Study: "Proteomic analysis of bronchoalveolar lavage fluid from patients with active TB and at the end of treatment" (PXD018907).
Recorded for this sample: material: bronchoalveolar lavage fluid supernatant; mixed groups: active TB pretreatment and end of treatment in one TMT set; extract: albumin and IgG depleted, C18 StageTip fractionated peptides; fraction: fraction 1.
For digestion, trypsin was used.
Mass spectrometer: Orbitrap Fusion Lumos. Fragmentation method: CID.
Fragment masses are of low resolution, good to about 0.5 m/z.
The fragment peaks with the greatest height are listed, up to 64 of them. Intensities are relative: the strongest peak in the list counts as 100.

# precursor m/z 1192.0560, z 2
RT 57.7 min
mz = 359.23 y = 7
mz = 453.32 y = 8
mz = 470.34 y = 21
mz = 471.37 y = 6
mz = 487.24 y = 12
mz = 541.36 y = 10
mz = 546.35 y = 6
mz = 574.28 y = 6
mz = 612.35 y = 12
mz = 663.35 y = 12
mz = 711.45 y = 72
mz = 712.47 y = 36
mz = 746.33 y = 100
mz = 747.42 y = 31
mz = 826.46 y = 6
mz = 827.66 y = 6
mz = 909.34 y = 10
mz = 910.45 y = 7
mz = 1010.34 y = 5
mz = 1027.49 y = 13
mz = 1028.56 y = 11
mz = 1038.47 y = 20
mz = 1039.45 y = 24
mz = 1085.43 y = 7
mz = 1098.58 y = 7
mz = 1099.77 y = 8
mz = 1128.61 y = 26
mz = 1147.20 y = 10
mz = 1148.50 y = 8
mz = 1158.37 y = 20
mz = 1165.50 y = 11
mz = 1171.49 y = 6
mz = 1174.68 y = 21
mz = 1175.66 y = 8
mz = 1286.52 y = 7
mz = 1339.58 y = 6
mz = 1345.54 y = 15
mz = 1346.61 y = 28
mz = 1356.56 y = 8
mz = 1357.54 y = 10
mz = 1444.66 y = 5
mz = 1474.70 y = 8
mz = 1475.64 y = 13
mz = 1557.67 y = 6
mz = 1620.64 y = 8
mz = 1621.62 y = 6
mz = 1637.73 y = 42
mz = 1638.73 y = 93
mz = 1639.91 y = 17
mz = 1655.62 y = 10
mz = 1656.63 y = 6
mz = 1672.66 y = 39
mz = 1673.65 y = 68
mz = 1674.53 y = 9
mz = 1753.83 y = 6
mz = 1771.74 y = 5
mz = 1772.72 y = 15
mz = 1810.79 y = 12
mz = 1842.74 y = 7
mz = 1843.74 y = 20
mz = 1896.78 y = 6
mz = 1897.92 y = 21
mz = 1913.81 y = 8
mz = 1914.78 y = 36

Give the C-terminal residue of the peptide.
That is arginine (R).

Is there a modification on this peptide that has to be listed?
Yes, namely a TMT 6/10/11-plex tag on the N-terminus and carbamidomethylation on C8.

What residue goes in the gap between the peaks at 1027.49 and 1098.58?
Spacing 71.09 -> alanine (A), residue mass 71.04.

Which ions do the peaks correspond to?
| m/z | ion |
|---|---|
| 470.34 | y4 |
| 541.36 | y5 |
| 612.35 | y6 |
| 711.45 | y7 |
| 826.46 | y8 |
| 1027.49 | y10 |
| 1098.58 | y11 |
| 1345.54 | y13 |
| 1474.70 | y14 |
| 1637.73 | y15 |
| 359.23 | b1 |
| 487.24 | b2 |
| 574.28 | b3 |
| 746.33 | b5 |
| 909.34 | b6 |
| 1038.47 | b7 |
| 1356.56 | b10 |
| 1557.67 | b12 |
| 1672.66 | b13 |
| 1771.74 | b14 |
| 1842.74 | b15 |
| 1913.81 | b16 |
| 453.32 | y4-NH3 |
| 1620.64 | y15-NH3 |
| 1339.58 | b10-NH3 |
| 1655.62 | b13-NH3 |
| 1753.83 | b14-H2O |
| 546.35 | a3 |
| 471.37 | y4 isotope |
| 712.47 | y7 isotope |
| 747.42 | b5 isotope |
| 910.45 | b6 isotope |
| 1028.56 | y10 isotope |
| 1621.62 | y15-NH3 isotope |
| 1656.63 | b13-NH3 isotope |

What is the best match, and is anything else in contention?
(tmt)-EQSGDYEC(cam)SASNDVAAPVVR
Assignment confidence: 99%

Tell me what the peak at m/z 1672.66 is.
The peak at m/z 1672.66 is the ion b13, which here means the first 13 residues (EQSGDYECSASND), charge 1+.

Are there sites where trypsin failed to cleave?
No.

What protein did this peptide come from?
Neurotrimin (NTM, Q9P121), residues 194 to 213.